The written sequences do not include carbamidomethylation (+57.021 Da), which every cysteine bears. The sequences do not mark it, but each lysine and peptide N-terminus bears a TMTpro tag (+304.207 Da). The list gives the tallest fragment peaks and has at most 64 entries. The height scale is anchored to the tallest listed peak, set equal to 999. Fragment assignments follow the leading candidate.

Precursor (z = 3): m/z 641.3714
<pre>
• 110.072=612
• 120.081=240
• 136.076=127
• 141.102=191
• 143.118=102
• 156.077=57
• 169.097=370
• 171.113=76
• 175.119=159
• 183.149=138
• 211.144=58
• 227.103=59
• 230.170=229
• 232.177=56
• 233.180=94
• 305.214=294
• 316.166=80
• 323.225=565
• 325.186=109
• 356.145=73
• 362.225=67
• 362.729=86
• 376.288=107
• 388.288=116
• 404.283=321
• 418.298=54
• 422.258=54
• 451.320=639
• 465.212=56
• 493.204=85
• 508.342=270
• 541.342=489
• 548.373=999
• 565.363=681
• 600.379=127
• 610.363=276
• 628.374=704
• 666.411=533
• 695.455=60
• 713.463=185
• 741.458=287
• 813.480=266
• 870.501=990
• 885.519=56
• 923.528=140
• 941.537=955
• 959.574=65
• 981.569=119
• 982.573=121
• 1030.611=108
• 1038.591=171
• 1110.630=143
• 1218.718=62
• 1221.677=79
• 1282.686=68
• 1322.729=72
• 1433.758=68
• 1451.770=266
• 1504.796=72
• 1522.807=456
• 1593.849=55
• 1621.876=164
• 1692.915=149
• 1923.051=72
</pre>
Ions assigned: 110.07 is imm H | 120.08 is imm F | 141.10 is int. AP-CO | 169.10 is int. AP | 305.21 is intact tag | 316.17 is int. PAF | 362.23 is b_4-H2O++ | 376.29 is a_1 | 404.28 is b_1 | 451.32 is y_1 | 508.34 is y_2 | 541.34 is b_2 | 565.36 is y_3 | 600.38 is a_3 | 610.36 is b_3-H2O | 628.37 is b_3 | 666.41 is y_4 | 713.46 is a_4 | 741.46 is b_4 | 813.48 is y_5 | 870.50 is b_5 | 923.53 is b_6-H2O | 941.54 is b_6 | 981.57 is y_7 | 982.57 is y_7 isotope | 1038.59 is b_7
First choice: VHSLEAPAFTGGK - 0.99
Precursor mass error: +0.3 ppm; Backbone bonds with an ion: 12 of 12; Protein: Synaptopodin-2 (SYNPO2, A0A9F2R280); Protein positions: 175-187; Measured neutral mass: 1921.092 Da; Residues the ladder does not order: none

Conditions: The biological material was derived from Python bivittatus. The sample: material: heart ventricle tissue; mixed: pooled feeding timepoints (TMT multiplex). Digest: trypsin. Data acquired on Q Exactive HF-X. Multiply charged fragments may be listed at their singly charged m/z, since the data were charge-deconvoluted.